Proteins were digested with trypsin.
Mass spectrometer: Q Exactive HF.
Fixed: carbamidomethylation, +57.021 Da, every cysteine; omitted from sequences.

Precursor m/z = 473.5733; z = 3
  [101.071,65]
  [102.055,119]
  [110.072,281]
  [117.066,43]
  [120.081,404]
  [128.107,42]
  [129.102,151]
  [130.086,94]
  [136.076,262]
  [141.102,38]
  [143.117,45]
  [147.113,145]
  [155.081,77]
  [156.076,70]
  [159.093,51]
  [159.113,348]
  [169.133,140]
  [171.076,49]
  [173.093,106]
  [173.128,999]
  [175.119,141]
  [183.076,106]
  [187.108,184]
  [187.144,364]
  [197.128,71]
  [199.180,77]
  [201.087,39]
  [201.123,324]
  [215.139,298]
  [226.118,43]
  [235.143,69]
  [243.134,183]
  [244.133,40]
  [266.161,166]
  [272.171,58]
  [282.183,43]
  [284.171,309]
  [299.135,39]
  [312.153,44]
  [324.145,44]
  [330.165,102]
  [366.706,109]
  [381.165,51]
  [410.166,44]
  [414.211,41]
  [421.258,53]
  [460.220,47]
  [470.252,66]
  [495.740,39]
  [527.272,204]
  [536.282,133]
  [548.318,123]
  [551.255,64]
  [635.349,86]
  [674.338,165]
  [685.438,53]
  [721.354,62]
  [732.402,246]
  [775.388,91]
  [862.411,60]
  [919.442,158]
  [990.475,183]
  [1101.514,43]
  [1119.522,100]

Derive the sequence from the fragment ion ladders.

Since the precursor at m/z 473.5733 has charge 3+, its neutral mass is 1417.698 Da.

Beginning at water plus a proton (19.018), read the y ions from the C-terminus:
y1 147.113: +128.095 = K
y2 284.171: +137.058 = H
y3 470.252: +186.081 = W
y4 527.272: +57.020 = G
y5 674.338: +147.066 = F
y6 775.388: +101.050 = T
y7 862.411: +87.023 = S
y8 919.442: +57.031 = G
y9 990.475: +71.033 = A
y10 1119.522: +129.047 = E
From the final y ion to the whole peptide (MH+): 299.18 = a gap that fits L/I + W (order open)

Together the steps give [299.18]EAGSTFGWHK, with each open stretch written as its mass.

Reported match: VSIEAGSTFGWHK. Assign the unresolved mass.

299.18: VSI, 299.185 by calculation
The peptide's calculated mass is 1417.699 Da.

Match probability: 0.99
Peak annotations:
- Imm-E, 102.055
- Imm-H, 110.072
- Imm-F, 120.081
- y1-H2O, 129.102
- y1-NH3, 130.086
- y1, 147.113
- Imm-W, 159.093
- a2, 159.113
- b2, 187.108
- y2-H2O, 266.161
- b3-H2O, 282.183
- y2, 284.171
- internal-SIE-H2O, 312.153
- internal-SIE, 330.165
- internal-GWH, 381.165
- y8(2+), 460.220
- y3, 470.252
- y9(2+), 495.740
- y4, 527.272
- y10-H2O(2+), 551.255
- y5, 674.338
- y6, 775.388
- y7, 862.411
- y8, 919.442
- y9, 990.475
- y10-H2O, 1101.514
- y10, 1119.522